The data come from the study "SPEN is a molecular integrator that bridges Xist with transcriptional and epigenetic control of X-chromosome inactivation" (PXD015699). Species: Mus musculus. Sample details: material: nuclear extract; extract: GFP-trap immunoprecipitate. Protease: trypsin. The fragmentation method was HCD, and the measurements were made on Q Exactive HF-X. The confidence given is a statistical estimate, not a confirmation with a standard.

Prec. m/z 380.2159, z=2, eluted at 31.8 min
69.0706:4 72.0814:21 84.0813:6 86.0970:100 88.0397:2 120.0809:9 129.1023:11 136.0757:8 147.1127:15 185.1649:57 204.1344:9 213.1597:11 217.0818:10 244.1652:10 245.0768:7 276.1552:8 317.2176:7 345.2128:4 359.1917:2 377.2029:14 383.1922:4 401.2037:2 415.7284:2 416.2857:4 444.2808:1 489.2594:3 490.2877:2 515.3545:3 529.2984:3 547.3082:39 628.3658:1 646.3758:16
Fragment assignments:
y1 +K	147.11
y2 +G	204.13
y3 +L	317.22
y4 +V	416.29
y5 +V	515.35
b2 +DE	245.08
y1-H2O	129.10
a1	88.04
a2	217.08
int VL-CO	185.16
int VL	213.16
immonium V	72.08
immonium K-NH3	84.08
immonium L/I	86.10
Rank 1: DEVVLGK (0.99)
PTMs: none | Calculated monoisotopic mass: 758.4174 Da | Precursor mass error: -0.2 ppm | Share of listed intensity explained: 67% | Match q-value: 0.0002 | Protein: Sal-like protein 4 (Sall4, Q8BX22) | Protein positions: 380-386 | Protein's organism: Mus musculus | Stretches of unproven order: D1-E2